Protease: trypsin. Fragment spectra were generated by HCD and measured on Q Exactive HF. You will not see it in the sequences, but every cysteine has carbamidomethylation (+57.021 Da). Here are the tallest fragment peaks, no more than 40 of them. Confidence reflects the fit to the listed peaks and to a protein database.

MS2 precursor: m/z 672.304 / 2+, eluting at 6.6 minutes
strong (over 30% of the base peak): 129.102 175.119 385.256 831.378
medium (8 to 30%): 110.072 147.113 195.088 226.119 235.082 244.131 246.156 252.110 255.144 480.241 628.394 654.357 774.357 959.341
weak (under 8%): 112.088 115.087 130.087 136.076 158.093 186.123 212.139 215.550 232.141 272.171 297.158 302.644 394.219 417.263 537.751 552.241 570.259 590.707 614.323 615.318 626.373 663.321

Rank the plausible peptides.
(pyro)-QSADKGCNDPIR
Chance of being right: 0.99
Other possibilities: none

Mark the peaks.
112.09 is imm. R-17; 158.09 is y1-17; 175.12 is y1; 186.12 is int. KG; 244.13 is int. DK; 385.26 is y3; 480.24 is y8^2; 537.75 is y9^2; 552.24 is b6-18; 570.26 is b6; 614.32 is y5; 774.36 is y6; 831.38 is y7; 959.34 is b9

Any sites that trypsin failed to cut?
1 in total, after K5.